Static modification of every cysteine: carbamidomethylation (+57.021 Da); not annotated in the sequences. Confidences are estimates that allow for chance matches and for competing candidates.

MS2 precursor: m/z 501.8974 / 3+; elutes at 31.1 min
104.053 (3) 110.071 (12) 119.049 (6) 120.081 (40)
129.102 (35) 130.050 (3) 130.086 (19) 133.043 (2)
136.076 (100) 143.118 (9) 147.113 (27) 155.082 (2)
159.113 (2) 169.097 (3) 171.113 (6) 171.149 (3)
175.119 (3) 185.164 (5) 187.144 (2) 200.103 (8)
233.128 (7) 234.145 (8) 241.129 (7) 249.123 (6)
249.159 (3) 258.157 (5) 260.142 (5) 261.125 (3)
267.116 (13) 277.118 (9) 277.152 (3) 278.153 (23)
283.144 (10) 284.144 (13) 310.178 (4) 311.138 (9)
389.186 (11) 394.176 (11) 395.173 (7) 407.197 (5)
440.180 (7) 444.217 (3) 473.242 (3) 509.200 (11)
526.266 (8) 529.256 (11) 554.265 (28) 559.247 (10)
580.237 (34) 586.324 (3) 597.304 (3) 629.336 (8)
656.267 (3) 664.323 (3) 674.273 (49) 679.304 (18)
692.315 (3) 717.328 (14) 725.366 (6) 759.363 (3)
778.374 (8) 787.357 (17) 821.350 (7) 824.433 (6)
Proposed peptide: TREGN[+0.9840]DLYFEMK
Confidence in the match: almost certain, 99%
Alternatives: -
Formula: C65H98N16O23S | Calculated mass: 1502.6711 Da | Precursor error: -0.5 ppm | Share of listed intensity explained: 64% | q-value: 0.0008 | Protein's organism: Helicobacter pylori | Measured neutral mass: 1502.670 Da
Marked peaks: [(104.053, "immonium M"), (120.081, "immonium F"), (129.102, "y_1-H2O"), (130.086, "y_1-NH3"), (136.076, "immonium Y"), (147.113, "y_1"), (241.129, "b_2-NH3"), (249.123, "int FE-CO"), (249.159, "int LY-CO"), (258.157, "b_2"), (260.142, "y_2-H2O"), (261.125, "y_2-NH3"), (277.118, "int FE"), (277.152, "int LY"), (278.153, "y_2"), (283.144, "int YF-CO"), (311.138, "int YF"), (389.186, "y_3-H2O"), (407.197, "y_3"), (440.180, "int YFE"), (444.217, "b_4"), (554.265, "y_4"), (559.247, "b_5"), (656.267, "b_6-H2O"), (674.273, "b_6"), (717.328, "y_5"), (759.363, "a_7"), (787.357, "b_7")]

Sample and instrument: The sample: organism: Helicobacter pylori. Digestion enzyme: trypsin.